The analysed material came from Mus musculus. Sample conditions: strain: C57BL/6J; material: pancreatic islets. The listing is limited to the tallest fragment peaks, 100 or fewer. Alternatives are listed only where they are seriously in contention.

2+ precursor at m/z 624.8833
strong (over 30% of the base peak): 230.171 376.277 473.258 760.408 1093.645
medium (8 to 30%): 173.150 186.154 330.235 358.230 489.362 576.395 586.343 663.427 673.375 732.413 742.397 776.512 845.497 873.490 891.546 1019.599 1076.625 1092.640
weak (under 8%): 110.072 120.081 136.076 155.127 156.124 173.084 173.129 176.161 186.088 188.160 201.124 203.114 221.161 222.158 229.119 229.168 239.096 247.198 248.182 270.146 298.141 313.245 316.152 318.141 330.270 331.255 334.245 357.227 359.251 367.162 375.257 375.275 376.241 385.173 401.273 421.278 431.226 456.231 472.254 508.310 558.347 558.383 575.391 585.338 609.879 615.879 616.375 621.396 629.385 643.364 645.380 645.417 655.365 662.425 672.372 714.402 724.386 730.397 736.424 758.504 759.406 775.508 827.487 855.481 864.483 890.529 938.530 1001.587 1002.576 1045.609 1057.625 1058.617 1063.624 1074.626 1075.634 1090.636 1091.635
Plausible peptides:
- (tmt)-QN(deam)LSSIK(tmt): 99%
Modifications: a TMT 6/10/11-plex tag on the N-terminus, deamidation on N2 and a TMT 6/10/11-plex tag on K7
Elemental formula: C49[13C]8H99N11[15N]2O17
Mass error: +2.4 ppm
Intensity explained: 68%
Bond coverage: 6 of 6
Order not fixed by the main ion series: none
Peak assignments: 173.129 = int LS-CO; 201.124 = int LS; 229.119 = int N(deam)L; 230.171 = tag ion; 298.141 = int N(deam)LS-H2O; 316.152 = int N(deam)LS; 330.235 = a(1); 358.230 = b(1); 359.251 = y(1)-NH3; 376.277 = y(1); 456.231 = b(2)-NH3; 473.258 = b(2); 489.362 = y(2); 558.347 = a(3); 558.383 = y(3)-H2O; 576.395 = y(3); 586.343 = b(3); 615.879 = precursor-H2O^2; 616.375 = precursor-NH3^2; 645.380 = a(4); 645.417 = y(4)-H2O; 655.365 = b(4)-H2O; 663.427 = y(4); 673.375 = b(4); 732.413 = a(5); 742.397 = b(5)-H2O; 758.504 = y(5)-H2O; 760.408 = b(5); 776.512 = y(5); 845.497 = a(6); 855.481 = b(6)-H2O; 873.490 = b(6); 891.546 = y(6)